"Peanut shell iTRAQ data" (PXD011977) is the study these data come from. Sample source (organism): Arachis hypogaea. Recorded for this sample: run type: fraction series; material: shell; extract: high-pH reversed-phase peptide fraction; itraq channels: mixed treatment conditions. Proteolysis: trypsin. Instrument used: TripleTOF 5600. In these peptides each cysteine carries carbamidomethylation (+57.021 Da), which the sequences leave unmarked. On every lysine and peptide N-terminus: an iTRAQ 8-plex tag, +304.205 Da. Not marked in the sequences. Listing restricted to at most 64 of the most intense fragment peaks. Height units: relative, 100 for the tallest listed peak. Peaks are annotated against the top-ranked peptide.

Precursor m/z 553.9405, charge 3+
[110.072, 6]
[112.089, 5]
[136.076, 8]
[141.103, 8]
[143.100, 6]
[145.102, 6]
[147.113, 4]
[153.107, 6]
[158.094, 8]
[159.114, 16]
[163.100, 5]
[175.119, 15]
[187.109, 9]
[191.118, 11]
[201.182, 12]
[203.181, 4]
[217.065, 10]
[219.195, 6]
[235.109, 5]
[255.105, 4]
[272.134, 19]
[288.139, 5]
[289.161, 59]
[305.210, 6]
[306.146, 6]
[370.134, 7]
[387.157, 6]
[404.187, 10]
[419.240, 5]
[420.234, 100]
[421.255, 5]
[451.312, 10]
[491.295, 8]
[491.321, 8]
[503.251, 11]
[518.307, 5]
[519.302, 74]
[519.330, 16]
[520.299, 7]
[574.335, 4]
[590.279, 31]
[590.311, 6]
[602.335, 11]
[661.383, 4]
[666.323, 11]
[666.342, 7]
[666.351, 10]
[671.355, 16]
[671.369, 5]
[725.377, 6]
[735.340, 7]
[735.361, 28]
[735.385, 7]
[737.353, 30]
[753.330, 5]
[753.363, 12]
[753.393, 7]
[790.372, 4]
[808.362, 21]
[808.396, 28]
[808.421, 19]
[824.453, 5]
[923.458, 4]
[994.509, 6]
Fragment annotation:
175.119,y(1)
289.161,y(2)
404.187,y(3)
503.251,y(4)
590.279,y(5)
737.353,y(6)
808.396,y(7)
994.509,y(9)
420.234,b(1)
519.302,b(2)
666.342,b(3)
753.363,b(4)
923.458,b(6)
158.094,y(1)-NH3
272.134,y(2)-NH3
387.157,y(3)-NH3
790.372,y(7)-H2O
602.335,b(3)-CH4SO
735.361,b(4)-H2O
491.321,a(2)
725.377,a(4)
159.114,internal SV-CO
187.109,internal SV
235.109,internal FS
306.146,internal AFS
112.089,immonium R-NH3
305.210,cleaved tag
520.299,b(2) iso1
Putative IDs:
* DVM[Oxidation]SVAFSVDNR (prob. 99%)
Modified residues: oxidation on M3
Formula: C63[13C]7H114N19[15N]O24S
Calculated monoisotopic mass: 1658.8241 Da
Error: -14.7 ppm
Bonds covered: 11 of 11
Order not fixed by the main ion series: none